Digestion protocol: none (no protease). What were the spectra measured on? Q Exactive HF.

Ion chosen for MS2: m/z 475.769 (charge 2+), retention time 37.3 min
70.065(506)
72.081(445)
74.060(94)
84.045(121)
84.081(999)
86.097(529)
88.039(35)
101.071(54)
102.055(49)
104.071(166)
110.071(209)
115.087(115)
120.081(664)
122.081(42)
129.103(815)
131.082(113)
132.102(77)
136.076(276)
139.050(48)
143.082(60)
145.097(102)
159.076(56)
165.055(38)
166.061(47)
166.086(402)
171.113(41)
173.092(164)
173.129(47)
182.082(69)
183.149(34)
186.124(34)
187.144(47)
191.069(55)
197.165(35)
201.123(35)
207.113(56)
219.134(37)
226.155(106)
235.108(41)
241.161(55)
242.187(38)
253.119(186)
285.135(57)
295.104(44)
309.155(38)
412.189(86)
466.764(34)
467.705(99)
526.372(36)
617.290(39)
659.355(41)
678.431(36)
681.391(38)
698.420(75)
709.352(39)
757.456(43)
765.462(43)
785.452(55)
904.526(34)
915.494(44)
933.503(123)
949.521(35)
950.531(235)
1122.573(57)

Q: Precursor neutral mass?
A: 949.523 Da; that is (m/z − 1.00728) times 2.

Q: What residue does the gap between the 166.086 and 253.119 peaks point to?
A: Measured gap 87.033 versus residue mass 87.032: a match to serine (S).

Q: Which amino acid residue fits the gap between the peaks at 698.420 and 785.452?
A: The step is 87.032; serine (S) has residue mass 87.032 and matches it.

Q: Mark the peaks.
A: immonium V = 72.081, immonium K-NH3 = 84.081, immonium L/I = 86.097, immonium D = 88.039, immonium F = 120.081, y_1 = 166.086, y_2-H2O = 235.108, b_2 = 242.187, y_2 = 253.119, p-H2O++ = 466.764, b_5 = 526.372, b_7-NH3 = 681.391, b_7 = 698.420, y_7 = 709.352, a_8 = 757.456, b_8 = 785.452, p = 950.531

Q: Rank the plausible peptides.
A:
1. KLKGVGDSF, probability 99%